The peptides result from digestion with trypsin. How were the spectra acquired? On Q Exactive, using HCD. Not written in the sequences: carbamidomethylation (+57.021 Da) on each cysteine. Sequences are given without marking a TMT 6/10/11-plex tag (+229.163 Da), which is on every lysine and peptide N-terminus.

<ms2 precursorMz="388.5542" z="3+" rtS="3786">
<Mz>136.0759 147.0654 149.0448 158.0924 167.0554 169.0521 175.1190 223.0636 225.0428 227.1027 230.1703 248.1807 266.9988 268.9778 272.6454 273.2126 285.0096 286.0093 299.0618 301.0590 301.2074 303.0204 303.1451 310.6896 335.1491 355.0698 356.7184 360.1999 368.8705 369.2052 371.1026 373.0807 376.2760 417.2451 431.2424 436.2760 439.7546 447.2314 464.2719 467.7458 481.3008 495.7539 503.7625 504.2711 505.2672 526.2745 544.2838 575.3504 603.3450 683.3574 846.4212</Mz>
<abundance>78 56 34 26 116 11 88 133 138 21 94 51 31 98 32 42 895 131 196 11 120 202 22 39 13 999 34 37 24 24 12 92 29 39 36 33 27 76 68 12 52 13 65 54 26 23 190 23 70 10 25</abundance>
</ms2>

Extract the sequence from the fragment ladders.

Neutral mass 1162.641 Da (precursor m/z 388.5542, 3+).

Reading from the C-terminal end, the y series starts at water plus a proton (19.018):
y1 175.1190: +156.1012 = R
y3 360.1999: +185.0809 = a gap that fits A + N, or G + Q (order open)
y4 447.2314: +87.0315 = S
y5 544.2838: +97.0524 = P
From the last y ion up to MH+: 619.36 = a gap of unknown composition

b series from the N-terminal end, starting value H+ (1.007):
b1 301.2074: +300.2001 = A with the terminal +229.16
b2 464.2719: +163.0645 = Y

b 464.2719 plus y 544.2838 differs from the neutral mass plus two protons by 156.10 = R

These steps get as far as AYRPS<185.0809>R, leaving the gaps open.

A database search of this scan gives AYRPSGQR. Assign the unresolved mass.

185.0809 = GQ (calculated 185.080)
Calculated mass 1162.641 Da; observed 1162.641 Da.

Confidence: firm, 99%
Assignments: Imm-Y 136.08; y1-NH3 158.09; y1 175.12; tag ion 230.17; y5²⁺ 272.65; a1 273.21; b1 301.21; b3²⁺ 310.69; y3 360.20; b6²⁺ 431.24; a2 436.28; y4 447.23; b2 464.27; y5-H2O 526.27; y5 544.28; b3-NH3 603.35; y6-NH3 683.36; y7-NH3 846.42